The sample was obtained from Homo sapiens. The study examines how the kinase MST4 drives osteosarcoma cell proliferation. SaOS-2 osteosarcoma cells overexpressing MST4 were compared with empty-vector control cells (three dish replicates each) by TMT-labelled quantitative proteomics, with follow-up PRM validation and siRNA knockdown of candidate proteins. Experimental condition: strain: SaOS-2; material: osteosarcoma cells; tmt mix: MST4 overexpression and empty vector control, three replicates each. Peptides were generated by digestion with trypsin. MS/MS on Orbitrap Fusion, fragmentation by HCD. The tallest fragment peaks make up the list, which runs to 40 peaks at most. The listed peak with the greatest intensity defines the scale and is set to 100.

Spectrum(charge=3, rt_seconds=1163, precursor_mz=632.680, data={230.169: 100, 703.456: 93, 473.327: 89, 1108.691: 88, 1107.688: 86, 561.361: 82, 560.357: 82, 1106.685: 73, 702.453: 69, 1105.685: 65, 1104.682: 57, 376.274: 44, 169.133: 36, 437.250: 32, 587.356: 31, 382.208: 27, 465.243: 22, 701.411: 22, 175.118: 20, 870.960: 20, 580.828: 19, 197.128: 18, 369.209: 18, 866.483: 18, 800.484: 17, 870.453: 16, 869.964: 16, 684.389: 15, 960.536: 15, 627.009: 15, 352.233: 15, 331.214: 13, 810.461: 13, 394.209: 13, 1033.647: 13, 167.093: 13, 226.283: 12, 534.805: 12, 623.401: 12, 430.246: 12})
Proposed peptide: (+229.16)-AEIH(+57.02)AQPSDK(+229.16)ER
Confidence: 35%
Alternatives: none found
Observed mass: 1895.018 Da
Matched peaks: y1 175.118; intact tag 230.169; y3(2+) 331.214; b4(2+) 369.209; b2 430.246; precursor-NH3(3+) 627.009; y6 960.536